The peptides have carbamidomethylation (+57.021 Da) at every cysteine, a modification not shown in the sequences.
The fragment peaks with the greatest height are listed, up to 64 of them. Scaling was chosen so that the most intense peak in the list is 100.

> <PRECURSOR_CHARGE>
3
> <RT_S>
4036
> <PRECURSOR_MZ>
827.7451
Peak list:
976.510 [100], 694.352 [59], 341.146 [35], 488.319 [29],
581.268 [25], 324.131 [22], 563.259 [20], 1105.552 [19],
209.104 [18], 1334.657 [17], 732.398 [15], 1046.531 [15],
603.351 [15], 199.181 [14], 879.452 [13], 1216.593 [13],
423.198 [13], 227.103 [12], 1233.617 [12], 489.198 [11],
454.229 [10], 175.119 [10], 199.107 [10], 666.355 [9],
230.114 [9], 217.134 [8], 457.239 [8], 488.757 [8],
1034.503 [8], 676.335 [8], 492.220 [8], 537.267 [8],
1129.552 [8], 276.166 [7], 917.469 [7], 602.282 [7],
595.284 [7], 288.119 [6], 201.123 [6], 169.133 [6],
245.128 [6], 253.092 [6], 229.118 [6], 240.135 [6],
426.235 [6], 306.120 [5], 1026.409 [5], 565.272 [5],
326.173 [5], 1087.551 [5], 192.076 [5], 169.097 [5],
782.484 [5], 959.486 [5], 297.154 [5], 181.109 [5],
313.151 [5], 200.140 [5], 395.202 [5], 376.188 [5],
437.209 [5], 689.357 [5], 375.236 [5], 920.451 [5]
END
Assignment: AHDVSALPENLTQEPFEDLVTR, 99%
Formula: C108H169N29O38; Calculated mass: 2480.2183 Da; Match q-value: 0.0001; From protein: eIF-2-alpha kinase activator GCN1 (MMYC01_202657, A0A175WD14); Protein positions: 942-963; Organism: Madurella mycetomatis
Assignments: 175.119 = y1, 181.109 = a2, 199.107 = int(PE-CO), 201.123 = int(VT), 209.104 = b2, 217.134 = int(PF-CO), 227.103 = int(PE), 229.118 = int(DL), 230.114 = int(TQ), 245.128 = int(PF), 253.092 = int(HD), 276.166 = y2, 306.120 = b3-H2O, 324.131 = b3, 341.146 = int(PEN), 375.236 = y3, 395.202 = a4, 423.198 = b4, 454.229 = int(LPEN), 457.239 = int(NLTQ), 488.319 = y4, 488.757 = y8(2+), 489.198 = int(PFED), 492.220 = b5-H2O, 563.259 = b6-H2O, 581.268 = b6, 602.282 = int(PFEDL), 603.351 = y5, 666.355 = a7, 676.335 = b7-H2O, 694.352 = b7, 732.398 = y6, 879.452 = y7, 920.451 = b9, 959.486 = y8-NH3, 976.510 = y8, 1034.503 = b10, 1087.551 = y9-H2O, 1105.552 = y9, 1129.552 = b11-H2O, 1216.593 = y10-NH3, 1233.617 = y10, 1334.657 = y11

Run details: This one is from Madurella mycetomatis. The sample: strain: MM55; material: mycelia; treatment: iron limitation; time: 7 days; medium: iron-deplete yeast nitrogen base with glucose and glutamine, pH 6.5; extract: SDS lysate, FASP tryptic digest. The peptides result from digestion with trypsin. Data were collected with HCD fragmentation on Q Exactive.